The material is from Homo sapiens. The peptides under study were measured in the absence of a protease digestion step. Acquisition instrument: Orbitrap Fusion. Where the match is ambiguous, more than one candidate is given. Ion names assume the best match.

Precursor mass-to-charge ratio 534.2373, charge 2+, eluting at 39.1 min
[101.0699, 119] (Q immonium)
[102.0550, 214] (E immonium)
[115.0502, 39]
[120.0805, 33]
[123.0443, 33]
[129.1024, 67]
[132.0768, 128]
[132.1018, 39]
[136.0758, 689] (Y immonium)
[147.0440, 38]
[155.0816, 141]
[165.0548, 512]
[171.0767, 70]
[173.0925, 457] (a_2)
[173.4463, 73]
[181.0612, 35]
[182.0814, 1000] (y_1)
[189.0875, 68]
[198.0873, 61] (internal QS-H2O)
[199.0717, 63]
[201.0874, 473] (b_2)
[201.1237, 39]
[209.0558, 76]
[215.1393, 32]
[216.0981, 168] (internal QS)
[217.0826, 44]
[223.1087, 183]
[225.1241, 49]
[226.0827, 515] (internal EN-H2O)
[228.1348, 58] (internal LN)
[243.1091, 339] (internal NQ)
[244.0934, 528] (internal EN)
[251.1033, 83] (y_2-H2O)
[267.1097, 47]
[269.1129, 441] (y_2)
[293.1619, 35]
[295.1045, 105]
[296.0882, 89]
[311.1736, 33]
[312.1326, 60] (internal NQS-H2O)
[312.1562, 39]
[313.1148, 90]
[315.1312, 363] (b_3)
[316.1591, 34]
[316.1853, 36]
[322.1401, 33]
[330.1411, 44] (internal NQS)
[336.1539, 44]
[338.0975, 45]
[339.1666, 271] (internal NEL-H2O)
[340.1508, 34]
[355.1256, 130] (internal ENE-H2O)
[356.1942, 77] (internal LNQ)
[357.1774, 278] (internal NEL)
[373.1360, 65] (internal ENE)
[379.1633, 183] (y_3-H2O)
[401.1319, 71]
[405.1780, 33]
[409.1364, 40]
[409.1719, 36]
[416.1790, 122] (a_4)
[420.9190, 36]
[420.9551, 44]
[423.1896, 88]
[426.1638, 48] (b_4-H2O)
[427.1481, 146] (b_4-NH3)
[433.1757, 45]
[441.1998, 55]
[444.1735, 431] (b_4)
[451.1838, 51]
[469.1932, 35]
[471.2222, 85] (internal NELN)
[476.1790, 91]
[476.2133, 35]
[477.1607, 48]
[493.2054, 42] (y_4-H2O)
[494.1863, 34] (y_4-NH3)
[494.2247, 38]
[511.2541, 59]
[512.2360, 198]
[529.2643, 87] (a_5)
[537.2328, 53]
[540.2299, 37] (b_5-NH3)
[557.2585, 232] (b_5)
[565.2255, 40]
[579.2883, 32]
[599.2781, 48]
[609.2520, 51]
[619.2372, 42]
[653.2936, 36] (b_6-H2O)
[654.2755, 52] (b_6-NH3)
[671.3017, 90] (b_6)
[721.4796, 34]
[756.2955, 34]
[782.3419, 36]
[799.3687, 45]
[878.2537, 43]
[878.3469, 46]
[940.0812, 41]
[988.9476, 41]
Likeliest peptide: AENELNQSY
Estimated confidence: 0.99
PTMs: none
Elemental formula: C44H66N12O19
Error: +3.1 ppm
Share of listed intensity explained: 67%
Bonds covered: 7 of 8
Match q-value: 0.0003
Protein match: Importin-8 (IPO8, O15397)
Protein positions: 22-30
Taxon: Homo sapiens
Measured neutral mass: 1066.460 Da